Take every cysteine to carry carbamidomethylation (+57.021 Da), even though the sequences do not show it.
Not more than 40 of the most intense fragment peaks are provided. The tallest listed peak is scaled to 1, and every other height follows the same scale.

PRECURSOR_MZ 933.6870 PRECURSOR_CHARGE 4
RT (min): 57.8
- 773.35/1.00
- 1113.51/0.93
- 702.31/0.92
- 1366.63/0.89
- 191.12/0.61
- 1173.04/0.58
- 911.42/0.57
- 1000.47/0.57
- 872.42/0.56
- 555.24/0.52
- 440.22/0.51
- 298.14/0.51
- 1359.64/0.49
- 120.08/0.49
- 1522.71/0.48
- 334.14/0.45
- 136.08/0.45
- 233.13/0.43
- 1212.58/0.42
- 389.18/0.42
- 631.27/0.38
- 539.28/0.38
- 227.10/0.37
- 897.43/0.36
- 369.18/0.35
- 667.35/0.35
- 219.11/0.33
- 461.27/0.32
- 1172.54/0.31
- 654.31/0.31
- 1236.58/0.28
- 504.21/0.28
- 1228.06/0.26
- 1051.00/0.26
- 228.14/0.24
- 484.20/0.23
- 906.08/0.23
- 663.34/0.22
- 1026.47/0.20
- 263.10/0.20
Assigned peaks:
mz,ion
461.27,y4
663.34,y6 +SD
897.43,y8 +SF
1026.47,y9 +E
1113.51,y10 +S
1212.58,y11 +V
1359.64,y12 +F
1522.71,y13 +Y
1051.00,y18^2+
1172.54,y20^2+ +DQ
1236.58,y21^2+ +Q
1366.63,y23^2+ +PY
911.42,y23^3+
219.11,b2 +AF
334.14,b3 +D
631.27,b6 +PEA
702.31,b7 +A
773.35,b8 +A
872.42,b9 +V
1000.47,b10 +Q
440.22,y8-18^2+
1228.06,y21-17^2+
191.12,a2
227.10,PE internal
228.14,VQ internal
263.10,FD internal
298.14,PEA internal
369.18,PEAA internal
389.18,QPY internal
504.21,PYQD internal
539.28,PEAAAV internal
120.08,immonium F
136.08,immonium Y
1173.04,y20^2+ 13C
Leading candidate: AFDPEAAAVQPYQDQTYQSVYFVSESFSDAKDK - 99%
Modified residues: none
Precursor error: +6.4 ppm
Share of listed intensity explained: 88%
Backbone bonds with an ion: 18 of 32
Protein: Tyrosine 3-monooxygenase (TH, P07101)
Residues: 442-474
Organism: Homo sapiens
Precursor neutral mass: 3730.719 Da

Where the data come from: The biological material was derived from Homo sapiens. The digesting enzyme was trypsin. Spectra were acquired by HCD fragmentation.